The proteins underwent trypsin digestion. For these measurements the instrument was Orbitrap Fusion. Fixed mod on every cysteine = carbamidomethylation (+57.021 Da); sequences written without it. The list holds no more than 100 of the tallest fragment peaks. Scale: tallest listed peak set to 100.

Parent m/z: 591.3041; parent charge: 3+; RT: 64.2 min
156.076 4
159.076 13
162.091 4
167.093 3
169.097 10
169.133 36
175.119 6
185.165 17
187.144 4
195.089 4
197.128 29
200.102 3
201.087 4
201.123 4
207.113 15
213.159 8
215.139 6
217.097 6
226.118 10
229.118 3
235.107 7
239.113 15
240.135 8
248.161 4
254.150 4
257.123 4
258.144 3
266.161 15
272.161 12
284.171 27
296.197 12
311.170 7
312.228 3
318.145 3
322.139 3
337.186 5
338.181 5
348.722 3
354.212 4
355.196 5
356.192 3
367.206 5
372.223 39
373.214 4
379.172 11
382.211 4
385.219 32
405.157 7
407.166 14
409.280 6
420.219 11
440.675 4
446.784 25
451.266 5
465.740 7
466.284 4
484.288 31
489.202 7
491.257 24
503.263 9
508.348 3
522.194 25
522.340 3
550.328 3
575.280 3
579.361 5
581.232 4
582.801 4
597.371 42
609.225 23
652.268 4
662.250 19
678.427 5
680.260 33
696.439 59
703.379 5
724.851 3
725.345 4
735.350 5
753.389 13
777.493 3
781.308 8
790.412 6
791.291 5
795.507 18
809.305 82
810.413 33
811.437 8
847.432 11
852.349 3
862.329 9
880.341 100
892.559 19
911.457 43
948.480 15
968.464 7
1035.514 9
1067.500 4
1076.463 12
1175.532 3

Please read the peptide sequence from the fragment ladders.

The neutral mass of the precursor (m/z 591.3041, 3+) is 1770.890 Da.

Reading the y ions from the C-terminus, with water plus a proton (19.018) as the start:
y2 284.171: +265.153 = a mass that would fit H + K
y3 385.219: +101.048 = T
y4 484.288: +99.069 = V
y5 597.371: +113.083 = L/I
y6 696.439: +99.068 = V
y7 795.507: +99.068 = V
y8 892.559: +97.052 = P
From the last y ion to the whole peptide (MH+): 879.34 = unidentified residues

The b series is read from the N-terminus and starts from a proton (1.007):
b? 407.166: +406.159 = unidentified residues
b? 522.194: +115.028 = D
b? 609.225: +87.031 = S
b? 680.260: +71.035 = A
b? 809.305: +129.045 = E
b? 880.341: +71.036 = A
b? 1076.463: +196.122 = a mass that would fit P + V
b? 1175.532: +99.069 = V

Together the steps give {406.159}DSAEAPVVLVT{265.153}, with each open stretch written as its mass. Leu and Ile weigh the same, so both are written L.

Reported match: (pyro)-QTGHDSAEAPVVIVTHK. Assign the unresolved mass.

- (pyro)-QTGH: calculated 406.160, observed 406.159
- HK: calculated 265.154, observed 265.153
The whole peptide comes to 1770.890 Da, against 1770.890 measured.

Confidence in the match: near certain
Annotation:
| m/z | ion |
|---|---|
| 159.076 | int(TG) |
| 167.093 | int(GH-CO) |
| 169.097 | int(AP) |
| 169.133 | int(PV-CO) |
| 185.165 | int(VI-CO) |
| 195.089 | int(GH) |
| 197.128 | int(PV) |
| 201.087 | int(AE) |
| 201.123 | int(VT) |
| 213.159 | int(VI) |
| 239.113 | int(TH) |
| 266.161 | y2-H2O |
| 284.171 | y2 |
| 296.197 | int(PVV) |
| 312.228 | int(VVI) |
| 338.181 | int(VTH) |
| 348.722 | y6++ |
| 367.206 | y3-H2O |
| 379.172 | a4 |
| 385.219 | y3 |
| 405.157 | b8++ |
| 407.166 | b4 |
| 409.280 | int(PVVI) |
| 440.675 | b9++ |
| 446.784 | y8++ |
| 451.266 | int(IVTH) |
| 484.288 | y4 |
| 489.202 | b10++ |
| 508.348 | int(PVVIV) |
| 522.194 | b5 |
| 579.361 | y5-H2O |
| 581.232 | a6 |
| 597.371 | y5 |
| 609.225 | b6 |
| 652.268 | a7 |
| 662.250 | b7-H2O |
| 678.427 | y6-H2O |
| 680.260 | b7 |
| 696.439 | y6 |
| 777.493 | y7-H2O |
| 781.308 | a8 |
| 791.291 | b8-H2O |
| 795.507 | y7 |
| 809.305 | b8 |
| 852.349 | a9 |
| 862.329 | b9-H2O |
| 880.341 | b9 |
| 892.559 | y8 |
| 1076.463 | b11 |
| 1175.532 | b12 |
Probable second peptide in the scan: FSTGSSIMPQK, 2+, precursor 591.79. Ions: b2 235.107, y3 372.223, y4 503.263, y6 703.379, y7 790.412, y8 847.432, y9 948.480, y10 1035.514